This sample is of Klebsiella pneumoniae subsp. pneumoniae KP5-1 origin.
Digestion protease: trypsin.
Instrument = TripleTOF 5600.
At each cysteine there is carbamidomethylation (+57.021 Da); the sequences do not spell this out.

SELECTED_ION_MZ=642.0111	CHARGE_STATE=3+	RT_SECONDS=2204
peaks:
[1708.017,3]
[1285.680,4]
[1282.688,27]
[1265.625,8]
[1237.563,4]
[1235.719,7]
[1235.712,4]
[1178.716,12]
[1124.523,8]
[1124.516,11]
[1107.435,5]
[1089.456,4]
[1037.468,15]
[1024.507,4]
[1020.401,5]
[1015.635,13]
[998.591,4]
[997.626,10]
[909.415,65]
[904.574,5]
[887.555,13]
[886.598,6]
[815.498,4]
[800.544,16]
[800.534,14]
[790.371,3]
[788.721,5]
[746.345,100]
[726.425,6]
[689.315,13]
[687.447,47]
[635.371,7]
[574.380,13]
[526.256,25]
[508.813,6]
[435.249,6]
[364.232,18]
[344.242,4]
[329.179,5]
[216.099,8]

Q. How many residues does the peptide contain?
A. 16 residues in total.

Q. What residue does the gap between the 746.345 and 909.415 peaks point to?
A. The gap equals 163.070 and corresponds to tyrosine (Y), which has a residue mass of 163.063.

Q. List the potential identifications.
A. LHIPLLLSQYGYSTYR, 0.99

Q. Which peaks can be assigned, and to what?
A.
  526.256 y_4
  689.315 y_5
  746.345 y_6
  909.415 y_7
  1037.468 y_8
  1124.516 y_9
  1237.563 y_10
  364.232 b_3
  574.380 b_5
  687.447 b_6
  344.242 b_6++
  800.544 b_7
  887.555 b_8
  1015.635 b_9
  1178.716 b_10
  1235.712 b_11
  1107.435 y_9-NH3
  997.626 b_9-H2O
  998.591 b_9-NH3
  216.099 internal-SQ
  329.179 internal-LSQ

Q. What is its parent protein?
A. 5-hydroxyisourate hydrolase (KPZU09_33630, A0A919HVF3), residues 123 to 138 (other genes whose proteins hold it: 3).

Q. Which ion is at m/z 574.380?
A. Ion b_5 is the peak at m/z 574.380: the first 5 residues (LHIPL), charge 1+.

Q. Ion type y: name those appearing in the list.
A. y4, y5, y6, y7, y8, y9 and y10.